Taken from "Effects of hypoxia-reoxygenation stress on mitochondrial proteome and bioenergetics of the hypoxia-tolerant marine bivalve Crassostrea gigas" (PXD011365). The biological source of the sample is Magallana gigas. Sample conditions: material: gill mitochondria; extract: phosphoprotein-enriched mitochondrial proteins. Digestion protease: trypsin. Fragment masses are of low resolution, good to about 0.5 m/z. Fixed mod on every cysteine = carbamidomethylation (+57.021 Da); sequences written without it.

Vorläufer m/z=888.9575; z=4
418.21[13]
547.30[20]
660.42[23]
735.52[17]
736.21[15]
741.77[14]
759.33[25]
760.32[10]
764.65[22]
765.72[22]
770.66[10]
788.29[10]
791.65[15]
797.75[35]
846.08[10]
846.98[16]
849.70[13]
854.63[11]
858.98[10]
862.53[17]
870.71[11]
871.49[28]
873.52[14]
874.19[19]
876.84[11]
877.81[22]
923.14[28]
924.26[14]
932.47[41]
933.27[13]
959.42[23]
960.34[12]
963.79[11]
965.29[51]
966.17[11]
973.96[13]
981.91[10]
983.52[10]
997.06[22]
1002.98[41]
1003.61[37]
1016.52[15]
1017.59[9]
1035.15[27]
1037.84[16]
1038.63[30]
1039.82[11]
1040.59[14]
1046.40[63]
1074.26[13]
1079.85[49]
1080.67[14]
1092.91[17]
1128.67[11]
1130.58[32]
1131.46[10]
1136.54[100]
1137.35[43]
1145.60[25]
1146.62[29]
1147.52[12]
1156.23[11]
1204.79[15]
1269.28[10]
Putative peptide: GPVKTDTVLPIHAEAPAFTEM(ox)SVEQEVLETGIK (0.99)
Formula: C157H254N38O53S
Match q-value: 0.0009
Fragment assignments:
- 418.21: y_4
- 547.30: y_5 +E
- 660.42: y_6 +L
- 759.33: y_7 +V
- 1016.52: y_9 +QE
- 1145.60: y_10 +E
- 849.70: b_17++
- 923.14: b_18++ +F
- 1204.79: b_23++
- 1269.28: b_24++ +E
- 932.47: b_26+++ +QE
- 1002.98: b_28+++ +VL
- 1079.85: b_30+++ +ET
- 1136.54: b_32+++ +GI
- 871.49: y_8-NH3
- 760.32: y_7 isotope
- 1017.59: y_9 isotope